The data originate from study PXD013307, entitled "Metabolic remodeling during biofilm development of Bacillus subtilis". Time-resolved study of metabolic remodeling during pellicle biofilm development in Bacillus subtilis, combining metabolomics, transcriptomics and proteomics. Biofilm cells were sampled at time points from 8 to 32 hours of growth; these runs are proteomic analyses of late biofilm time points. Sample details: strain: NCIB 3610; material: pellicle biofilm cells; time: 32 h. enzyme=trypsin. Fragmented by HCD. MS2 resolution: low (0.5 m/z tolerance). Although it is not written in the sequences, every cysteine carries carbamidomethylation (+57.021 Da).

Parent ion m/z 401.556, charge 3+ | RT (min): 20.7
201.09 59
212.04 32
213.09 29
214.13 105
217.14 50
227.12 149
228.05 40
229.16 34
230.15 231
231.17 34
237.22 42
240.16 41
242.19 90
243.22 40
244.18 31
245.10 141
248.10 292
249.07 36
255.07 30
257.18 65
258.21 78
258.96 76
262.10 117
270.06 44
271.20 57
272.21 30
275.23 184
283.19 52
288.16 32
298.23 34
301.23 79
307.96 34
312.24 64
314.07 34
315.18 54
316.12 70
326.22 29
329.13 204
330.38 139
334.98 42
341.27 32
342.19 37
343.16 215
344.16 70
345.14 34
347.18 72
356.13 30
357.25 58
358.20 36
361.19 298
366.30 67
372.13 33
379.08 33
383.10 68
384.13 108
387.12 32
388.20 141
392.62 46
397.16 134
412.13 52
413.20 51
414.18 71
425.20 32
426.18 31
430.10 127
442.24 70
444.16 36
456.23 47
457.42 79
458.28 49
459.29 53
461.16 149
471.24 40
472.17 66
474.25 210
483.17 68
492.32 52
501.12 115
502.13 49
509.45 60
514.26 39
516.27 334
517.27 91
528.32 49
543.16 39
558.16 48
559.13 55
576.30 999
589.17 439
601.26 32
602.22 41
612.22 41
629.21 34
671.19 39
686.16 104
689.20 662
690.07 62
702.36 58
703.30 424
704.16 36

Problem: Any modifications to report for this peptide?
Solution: No, there is none to report.

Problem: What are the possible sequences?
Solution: GKDEAWGAIKK
Confidence: high, 99%
Other candidates: -

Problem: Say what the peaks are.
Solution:
ion	m/z
y(5)	516.27
y(4)(2+)	230.15
y(2)	275.23
y(3)	388.20
b(4)	430.10
b(5)	501.12
y(5) 13C	517.27
b(5)-H2O(2+)	242.19
y(6)	702.36
y(4)	459.29
b(5) 13C	502.13